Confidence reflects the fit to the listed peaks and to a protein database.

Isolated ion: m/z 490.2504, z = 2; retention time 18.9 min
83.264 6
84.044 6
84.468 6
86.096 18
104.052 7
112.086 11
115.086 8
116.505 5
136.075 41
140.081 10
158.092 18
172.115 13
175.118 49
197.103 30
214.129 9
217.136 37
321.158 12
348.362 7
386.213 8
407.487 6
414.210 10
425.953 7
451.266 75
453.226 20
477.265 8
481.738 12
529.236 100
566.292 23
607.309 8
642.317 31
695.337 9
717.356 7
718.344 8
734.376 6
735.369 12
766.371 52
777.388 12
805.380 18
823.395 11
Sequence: GRAEDLYR (0.99)
Chemical formula: C41H66N14O14; Theoretical neutral mass: 978.4883 Da; Mass error: -2.1 ppm; Matched intensity: 77%; Precursor neutral mass: 978.486 Da; Order taken from the database: G1-R2
Labelled peaks: 84.044 immonium E-H2O; 86.096 immonium L/I; 112.086 immonium R-NH3; 136.075 immonium Y; 158.092 y1-NH3; 175.118 y1; 197.103 b2-NH3; 214.129 b2; 321.158 y2-NH3; 386.213 a4; 414.210 b4; 451.266 y3; 453.226 y7-NH3++; 481.738 parent-NH3++; 529.236 b5; 566.292 y4; 642.317 b6; 695.337 y5; 766.371 y6; 777.388 a7; 805.380 b7

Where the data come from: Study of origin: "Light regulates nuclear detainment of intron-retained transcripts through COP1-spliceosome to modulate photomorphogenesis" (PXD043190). Organism of origin: Arabidopsis thaliana. Recorded for this sample: genotype: DCS3 overexpression (HA tag); treatment: immunoprecipitation bait DCS3 (HA tag). The proteins were cleaved with trypsin. These are HCD spectra acquired on Orbitrap Fusion.